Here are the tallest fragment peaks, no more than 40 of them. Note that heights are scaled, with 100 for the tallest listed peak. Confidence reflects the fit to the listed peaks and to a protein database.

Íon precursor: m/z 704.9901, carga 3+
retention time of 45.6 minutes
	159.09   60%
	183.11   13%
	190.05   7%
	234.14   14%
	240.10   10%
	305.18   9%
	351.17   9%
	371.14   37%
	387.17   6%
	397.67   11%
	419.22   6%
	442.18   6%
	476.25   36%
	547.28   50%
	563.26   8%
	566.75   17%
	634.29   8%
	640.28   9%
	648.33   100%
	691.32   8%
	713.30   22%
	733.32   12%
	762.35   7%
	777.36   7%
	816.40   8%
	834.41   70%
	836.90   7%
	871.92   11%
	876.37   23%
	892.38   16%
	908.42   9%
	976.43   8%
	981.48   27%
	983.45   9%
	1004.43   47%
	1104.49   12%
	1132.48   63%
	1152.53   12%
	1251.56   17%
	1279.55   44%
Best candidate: [Gln->pyro-Glu]-QVC[Carbamidomethyl]ADRYQQFWTAGNASK [high, 99%]
PTMs: cyclisation to pyroglutamate on the N-terminus and carbamidomethylation on C3
Chemical formula: C92H133N27O29S
Calculated mass: 2111.9483 Da
Bonds covered: 13 of 17
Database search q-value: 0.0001
Taxon: Synechocystis sp.
Observed mass: 2111.948 Da
Fragment assignments:
234.14	y2
305.18	y3
419.22	y4
476.25	y5
547.28	y6
648.33	y7
834.41	y8
981.48	y9
871.92	y15++
371.14	b3
442.18	b4
713.30	b6
876.37	b7
1004.43	b8
1132.48	b9
566.75	b9++
1279.55	b10
640.28	b10++
733.32	b11++
816.40	y8-H2O
183.11	a2
976.43	a8
1104.49	a9
1251.56	a10
563.26	internal DRYQ
159.09	imm(W)

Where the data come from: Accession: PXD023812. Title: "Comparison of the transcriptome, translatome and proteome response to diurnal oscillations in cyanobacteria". This sample is of Synechocystis sp. PCC 6803 substr. GT-I origin. Sample conditions: strain: PCC 6803 substrain GT-I; material: cells; medium: BG-11; setting: turbidostat photobioreactor, artificial day-night light regime, 7% CO2. Protease for the digest: trypsin. Instrument: Q Exactive HF, HCD.